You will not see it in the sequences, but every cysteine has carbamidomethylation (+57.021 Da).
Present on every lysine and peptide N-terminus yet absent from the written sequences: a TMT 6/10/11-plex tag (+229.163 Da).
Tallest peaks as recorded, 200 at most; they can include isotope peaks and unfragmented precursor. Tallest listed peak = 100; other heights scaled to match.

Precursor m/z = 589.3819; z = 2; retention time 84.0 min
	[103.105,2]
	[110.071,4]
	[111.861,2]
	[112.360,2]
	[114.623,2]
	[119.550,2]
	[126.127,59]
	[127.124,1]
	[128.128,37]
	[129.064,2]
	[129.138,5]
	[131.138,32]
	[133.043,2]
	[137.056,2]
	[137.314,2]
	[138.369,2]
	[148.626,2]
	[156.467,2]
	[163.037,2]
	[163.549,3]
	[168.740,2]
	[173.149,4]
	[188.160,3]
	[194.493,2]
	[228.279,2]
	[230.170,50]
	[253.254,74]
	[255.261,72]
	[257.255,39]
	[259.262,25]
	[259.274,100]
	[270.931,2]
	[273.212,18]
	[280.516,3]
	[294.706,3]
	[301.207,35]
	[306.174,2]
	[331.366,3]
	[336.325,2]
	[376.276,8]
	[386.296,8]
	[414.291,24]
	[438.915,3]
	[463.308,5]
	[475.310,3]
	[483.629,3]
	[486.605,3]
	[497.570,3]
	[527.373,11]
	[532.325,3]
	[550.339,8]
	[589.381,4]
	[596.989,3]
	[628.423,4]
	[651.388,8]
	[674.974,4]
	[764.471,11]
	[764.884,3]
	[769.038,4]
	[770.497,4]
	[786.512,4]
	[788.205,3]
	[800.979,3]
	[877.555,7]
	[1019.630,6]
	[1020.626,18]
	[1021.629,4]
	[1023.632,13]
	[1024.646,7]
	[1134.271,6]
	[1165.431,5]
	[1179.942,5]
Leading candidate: ALLTSSK (prob. 0.95)
Formula: C47[13C]8H98N10[15N]2O15; Calculated mass: 1176.7484 Da; Mass error: +0.7 ppm; Share of listed intensity explained: 41%; Bond coverage: 6 of 6; Order not shown by the fragments: none
Matched peaks: 376.276 is y1, 463.308 is y2, 550.339 is y3, 651.388 is y4, 764.471 is y5, 877.555 is y6, 301.207 is b1, 414.291 is b2, 527.373 is b3, 628.423 is b4, 532.325 is y3-H2O, 273.212 is a1, 386.296 is a2, 589.381 is parent 2+, 230.170 is whole tag, 126.127 is tag reporter, 127.124 is tag reporter, 128.128 is tag reporter, 129.138 is tag reporter, 131.138 is tag reporter

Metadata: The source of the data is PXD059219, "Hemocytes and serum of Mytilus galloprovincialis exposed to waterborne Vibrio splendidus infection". The sample originates from Mytilus galloprovincialis. Mediterranean mussels were challenged with waterborne Vibrio splendidus for 24 hours and hemolymph proteomes were compared with unchallenged controls. Hemocytes and serum were analysed separately, each as a TMT 10-plex of 5 control and 5 infected pools, fractionated into 8 high-pH fractions. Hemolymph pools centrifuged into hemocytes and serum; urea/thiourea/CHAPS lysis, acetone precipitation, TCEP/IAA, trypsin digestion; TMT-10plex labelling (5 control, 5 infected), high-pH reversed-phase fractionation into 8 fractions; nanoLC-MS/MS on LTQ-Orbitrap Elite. Sample details: run type: fraction series; material: hemocytes; tmt mix: 5 control and 5 Vibrio splendidus infected pools; fraction: high pH fraction 7. Proteins were subjected to digestion with trypsin. Instrument | LTQ Orbitrap Elite.